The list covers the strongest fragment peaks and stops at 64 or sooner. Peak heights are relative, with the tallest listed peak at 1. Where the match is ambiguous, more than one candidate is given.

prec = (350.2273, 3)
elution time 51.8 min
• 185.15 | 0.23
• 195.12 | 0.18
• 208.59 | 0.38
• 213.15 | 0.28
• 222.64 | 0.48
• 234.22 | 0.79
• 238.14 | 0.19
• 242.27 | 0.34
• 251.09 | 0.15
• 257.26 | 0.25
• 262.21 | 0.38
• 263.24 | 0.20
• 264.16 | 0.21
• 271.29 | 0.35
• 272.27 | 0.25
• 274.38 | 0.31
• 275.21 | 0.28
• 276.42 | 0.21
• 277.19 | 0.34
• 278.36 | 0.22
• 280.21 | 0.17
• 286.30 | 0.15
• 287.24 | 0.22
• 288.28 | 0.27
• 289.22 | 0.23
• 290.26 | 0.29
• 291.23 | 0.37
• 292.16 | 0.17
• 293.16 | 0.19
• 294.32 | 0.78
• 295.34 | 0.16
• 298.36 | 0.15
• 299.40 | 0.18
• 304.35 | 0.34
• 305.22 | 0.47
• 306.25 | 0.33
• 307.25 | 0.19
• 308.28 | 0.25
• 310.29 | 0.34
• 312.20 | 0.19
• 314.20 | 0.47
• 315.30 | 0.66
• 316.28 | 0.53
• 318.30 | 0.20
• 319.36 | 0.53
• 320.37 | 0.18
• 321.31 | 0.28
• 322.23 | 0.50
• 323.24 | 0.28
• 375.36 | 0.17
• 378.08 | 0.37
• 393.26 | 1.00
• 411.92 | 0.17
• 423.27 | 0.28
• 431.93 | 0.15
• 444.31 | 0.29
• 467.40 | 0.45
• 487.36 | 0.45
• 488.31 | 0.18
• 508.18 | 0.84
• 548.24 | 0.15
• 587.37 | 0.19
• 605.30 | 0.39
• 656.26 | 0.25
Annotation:
  294.32 y2
  393.26 y3
  508.18 y4
  605.30 y5
  234.22 b2
  444.31 b4
  222.64 b4(2+)
  271.29 b5(2+)
  656.26 b6
  378.08 b7(2+)
  319.36 a3
Proposed peptides:
- AR[Label:13C(6)]LPPDVLR[Label:13C(6)] 90%
Formula: C34[13C]12H81N15O12; Calculated monoisotopic mass: 1047.6592 Da; Mass error: +0.9 ppm; Share of listed intensity explained: 30%; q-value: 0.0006; Measured neutral mass: 1047.660 Da; Residues the ladder does not order: A1-R2, L3-P4, L8-R9

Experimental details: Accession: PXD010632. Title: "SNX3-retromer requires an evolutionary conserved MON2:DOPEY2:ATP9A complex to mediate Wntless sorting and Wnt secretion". The sample under study is from Homo sapiens. Sample details: strain: RPE-1; material: cell lysate; extract: GFP nanotrap immunoprecipitation; silac channels: GFP (light), GFP-SNX3 (medium), GFP-SNX12 (heavy). Cleavage enzyme: trypsin. For these measurements the instrument was LTQ Orbitrap Velos and fragmentation was done by CID. MS2 resolution: low (0.5 m/z tolerance).